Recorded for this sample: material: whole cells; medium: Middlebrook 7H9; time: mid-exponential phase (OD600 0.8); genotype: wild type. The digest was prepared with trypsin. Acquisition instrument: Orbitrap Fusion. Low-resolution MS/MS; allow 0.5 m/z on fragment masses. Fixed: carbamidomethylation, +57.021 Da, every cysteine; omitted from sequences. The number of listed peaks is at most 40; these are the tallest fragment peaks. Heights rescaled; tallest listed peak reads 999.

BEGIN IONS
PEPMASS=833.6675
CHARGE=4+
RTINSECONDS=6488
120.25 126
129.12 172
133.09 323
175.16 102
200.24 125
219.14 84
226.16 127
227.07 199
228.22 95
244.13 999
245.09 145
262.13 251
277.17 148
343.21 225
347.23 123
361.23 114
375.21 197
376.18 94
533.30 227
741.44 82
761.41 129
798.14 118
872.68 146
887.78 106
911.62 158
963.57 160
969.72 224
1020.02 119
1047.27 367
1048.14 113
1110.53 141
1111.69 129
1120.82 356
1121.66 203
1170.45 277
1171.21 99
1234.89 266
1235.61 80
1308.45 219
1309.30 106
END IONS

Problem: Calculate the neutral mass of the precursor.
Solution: Mass (neutral) 3330.641 Da, computed as (m/z − 1.00728) × 4.

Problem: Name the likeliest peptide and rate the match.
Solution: DQVFNLFEVFGVDKVLGADKFSDLDADTAR
Confidence: 0.99

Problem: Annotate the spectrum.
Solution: b2+ at 244.13, y20++ at 1047.27, y21++ at 1120.82, y22++ at 1170.45, y23++ at 1234.89, y5+ at 533.30, b3+ at 343.21, y24++ at 1308.45, b2-NH3+ at 227.07, y9+ at 963.57, y17++ at 911.62, y24+++ at 872.68, y10+ at 1110.53, y7+ at 761.41, b2-H2O+ at 226.16, F immonium at 120.25, y3+ at 347.23, y15++ at 798.14, y1+ at 175.16

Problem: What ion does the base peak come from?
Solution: Assignment for m/z 244.13: b2+, i.e. the first 2 residues (DQ), charge 1+.

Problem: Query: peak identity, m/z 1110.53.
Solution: m/z 1110.53 is labelled y10+, which refers to the last 10 residues (FSDLDADTAR), charge 1+.